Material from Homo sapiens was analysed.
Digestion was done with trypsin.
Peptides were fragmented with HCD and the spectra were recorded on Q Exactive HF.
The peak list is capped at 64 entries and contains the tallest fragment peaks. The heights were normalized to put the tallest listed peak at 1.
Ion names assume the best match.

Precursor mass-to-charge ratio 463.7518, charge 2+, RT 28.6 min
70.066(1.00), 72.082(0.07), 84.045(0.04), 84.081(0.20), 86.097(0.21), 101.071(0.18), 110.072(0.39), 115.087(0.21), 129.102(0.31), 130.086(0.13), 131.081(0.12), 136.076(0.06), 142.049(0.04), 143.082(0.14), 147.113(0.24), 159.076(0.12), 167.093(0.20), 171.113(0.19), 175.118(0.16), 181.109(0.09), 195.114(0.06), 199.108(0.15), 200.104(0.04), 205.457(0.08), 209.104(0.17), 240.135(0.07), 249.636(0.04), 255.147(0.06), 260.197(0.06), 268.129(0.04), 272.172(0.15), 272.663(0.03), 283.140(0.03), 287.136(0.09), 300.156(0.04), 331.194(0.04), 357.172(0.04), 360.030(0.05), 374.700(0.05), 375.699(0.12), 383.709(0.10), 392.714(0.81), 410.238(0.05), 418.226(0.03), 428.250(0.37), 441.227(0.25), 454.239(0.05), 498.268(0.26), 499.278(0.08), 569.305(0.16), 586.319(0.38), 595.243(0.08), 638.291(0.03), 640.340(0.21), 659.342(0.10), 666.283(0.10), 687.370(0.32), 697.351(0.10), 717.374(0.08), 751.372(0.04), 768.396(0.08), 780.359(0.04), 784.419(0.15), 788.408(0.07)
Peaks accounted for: y1 +K (147.113), y3 +PS (331.194), y4 +P (428.250), y6 +SA (586.319), y7 +T (687.370), y8 +P (784.419), y8(2+) (392.714), b2 +AA (143.082), b3 +P (240.135), y1-H2O (129.102), y1-NH3 (130.086), y4-H2O (410.238), y8-H2O(2+) (383.709), a2 (115.087), int(SA-CO) (131.081), int(SA) (159.076), int(PT-CO) (171.113), int(PP) (195.114), int(PT) (199.108), imm P (70.066), imm K-NH3 (84.081)
Leading candidate: AAPTSAPPSK, secure, 99%
Mods: none | Molecular formula: C40H67N11O14 | Monoisotopic mass: 925.4869 Da | Intensity explained: 54% | Backbone bonds with an ion: 6 of 9 | Species: Homo sapiens | Neutral mass: 925.489 Da | Residues whose order the peaks leave open: S5-A6, P8-S9